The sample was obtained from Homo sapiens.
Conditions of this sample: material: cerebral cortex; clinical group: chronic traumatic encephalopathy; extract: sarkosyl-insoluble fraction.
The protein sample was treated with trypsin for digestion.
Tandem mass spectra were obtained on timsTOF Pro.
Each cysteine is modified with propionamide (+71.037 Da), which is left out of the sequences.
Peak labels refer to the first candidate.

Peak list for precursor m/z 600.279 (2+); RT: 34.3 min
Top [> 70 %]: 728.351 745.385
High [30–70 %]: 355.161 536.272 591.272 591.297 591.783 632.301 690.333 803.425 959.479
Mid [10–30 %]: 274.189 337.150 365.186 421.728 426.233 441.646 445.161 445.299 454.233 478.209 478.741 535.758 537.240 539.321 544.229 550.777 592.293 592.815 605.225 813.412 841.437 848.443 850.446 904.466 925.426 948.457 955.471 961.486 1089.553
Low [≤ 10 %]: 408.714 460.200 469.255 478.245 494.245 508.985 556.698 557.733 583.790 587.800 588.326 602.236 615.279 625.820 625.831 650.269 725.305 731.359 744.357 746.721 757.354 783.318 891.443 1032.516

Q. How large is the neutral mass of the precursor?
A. Using (m/z − 1.00728) × 2, the mass is 1198.543 Da.

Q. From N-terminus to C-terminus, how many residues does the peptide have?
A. 10 residues.

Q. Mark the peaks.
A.
460.200	y3-H2O
478.209	y3
478.245	y8++
535.758	y9++
591.272	prec-H2O++
591.297	y4
728.351	y5
841.437	y6
955.471	y8

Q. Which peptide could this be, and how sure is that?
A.
1. EDGGIHLECR	firm

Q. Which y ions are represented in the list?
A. y3, y4, y5, y6, y8 and y9.

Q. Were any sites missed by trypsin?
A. Zero missed sites.

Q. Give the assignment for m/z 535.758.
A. The m/z 535.758 peak is y9++, meaning the last 9 residues (DGGIHLECR), charge 2+.

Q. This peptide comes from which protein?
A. Butyrophilin subfamily 3 member A2 (BTN3A2, P78410), residues 158 to 167; number of other genes with the same peptide: 1.